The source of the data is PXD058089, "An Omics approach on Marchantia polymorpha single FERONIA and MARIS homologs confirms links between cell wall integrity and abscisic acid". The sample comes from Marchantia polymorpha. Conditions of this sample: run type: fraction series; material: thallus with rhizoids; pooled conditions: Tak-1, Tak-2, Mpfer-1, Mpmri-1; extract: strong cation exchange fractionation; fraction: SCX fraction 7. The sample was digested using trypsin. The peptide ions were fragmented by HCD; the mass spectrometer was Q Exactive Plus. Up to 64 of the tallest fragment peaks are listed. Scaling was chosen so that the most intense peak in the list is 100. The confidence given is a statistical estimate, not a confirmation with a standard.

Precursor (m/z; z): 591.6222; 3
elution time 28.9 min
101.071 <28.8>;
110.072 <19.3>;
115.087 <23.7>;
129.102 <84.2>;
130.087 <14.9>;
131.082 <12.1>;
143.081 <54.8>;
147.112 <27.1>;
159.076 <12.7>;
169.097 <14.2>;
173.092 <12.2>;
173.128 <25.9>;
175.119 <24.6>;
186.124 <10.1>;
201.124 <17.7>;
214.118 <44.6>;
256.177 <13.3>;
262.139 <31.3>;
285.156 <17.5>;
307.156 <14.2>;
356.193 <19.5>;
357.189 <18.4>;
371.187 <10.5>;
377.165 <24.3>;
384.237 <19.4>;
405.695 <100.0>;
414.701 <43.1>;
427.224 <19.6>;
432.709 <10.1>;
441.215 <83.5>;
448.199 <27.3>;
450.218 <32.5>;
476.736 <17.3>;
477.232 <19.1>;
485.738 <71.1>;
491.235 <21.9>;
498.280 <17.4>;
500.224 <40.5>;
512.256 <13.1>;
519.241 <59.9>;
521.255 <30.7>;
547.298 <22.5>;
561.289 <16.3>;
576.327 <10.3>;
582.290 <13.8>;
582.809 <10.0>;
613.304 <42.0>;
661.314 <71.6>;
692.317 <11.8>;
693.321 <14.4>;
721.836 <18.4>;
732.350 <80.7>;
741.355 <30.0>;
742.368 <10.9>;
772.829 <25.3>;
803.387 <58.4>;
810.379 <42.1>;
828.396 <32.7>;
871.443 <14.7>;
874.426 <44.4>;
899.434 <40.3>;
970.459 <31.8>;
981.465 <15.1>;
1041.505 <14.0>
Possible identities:
- RVQNDQSAAAAAAAADDK: confident, 99%
Modifications: none | Formula: C70H117N25O29 | Explained intensity: 76% | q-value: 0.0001
Peak labels: 405.70: b7-H2O²⁺ | 129.10: y1-H2O | 441.22: b8-H2O²⁺ | 732.35: y8 | 661.31: y7 | 485.74: b9²⁺ | 519.24: y5 | 803.39: y9 | 143.08: internal-AA | 214.12: internal-AAA | 874.43: y10 | 414.70: b7²⁺ | 810.38: b7-H2O | 613.30: b5 | 899.43: b8 | 828.40: b7 | 450.22: b8²⁺ | 970.46: b9 | 262.14: y2 | 521.26: b10²⁺ | 741.36: b6 | 101.07: imm(Q) | 448.20: y4 | 147.11: y1 | 377.17: y3 | 115.09: internal-AA-CO | 384.24: b3 | 285.16: internal-AAAA | 498.28: b4 | 476.74: b9-H2O²⁺ | 130.09: y1-NH3 | 307.16: b5²⁺ | 1041.51: b10 | 256.18: b2 | 512.26: b10-H2O²⁺ | 159.08: internal-SA | 131.08: internal-SA-CO | 371.19: b6²⁺